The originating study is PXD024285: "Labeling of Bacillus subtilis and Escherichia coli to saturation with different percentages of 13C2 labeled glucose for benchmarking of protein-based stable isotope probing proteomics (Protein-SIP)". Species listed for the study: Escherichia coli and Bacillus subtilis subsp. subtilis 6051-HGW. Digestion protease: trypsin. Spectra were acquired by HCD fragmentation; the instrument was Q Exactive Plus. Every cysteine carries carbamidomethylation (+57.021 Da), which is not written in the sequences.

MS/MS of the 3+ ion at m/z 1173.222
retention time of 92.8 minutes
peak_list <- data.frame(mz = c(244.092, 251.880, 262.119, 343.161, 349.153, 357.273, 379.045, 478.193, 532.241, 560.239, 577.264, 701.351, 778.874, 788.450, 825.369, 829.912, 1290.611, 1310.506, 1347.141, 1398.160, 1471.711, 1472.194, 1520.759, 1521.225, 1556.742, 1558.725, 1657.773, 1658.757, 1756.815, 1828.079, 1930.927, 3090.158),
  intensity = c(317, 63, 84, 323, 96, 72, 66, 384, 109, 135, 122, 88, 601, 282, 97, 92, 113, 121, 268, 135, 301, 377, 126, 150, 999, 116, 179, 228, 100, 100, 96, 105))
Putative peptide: SFNEVFTGGTGVLDYSSVTPPENESDGIDEVKK
Estimated probability: 90%
Modifications: none; Calculated mass: 3516.6420 Da; Bonds covered: 8 of 32; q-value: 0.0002; Protein's organism: Bacillus subtilis; Observed mass: 3516.644 Da
Matched peaks:
  788.45 y7
  1556.74 y14
  778.87 y14^2
  1657.77 y15
  1930.93 y18
  1347.14 y26^2
  1520.76 y29^2
  349.15 b3
  478.19 b4
  577.26 b5
  825.37 b7
  560.24 b5-NH3
  244.09 NE internal
  262.12 FN internal
  343.16 NEV internal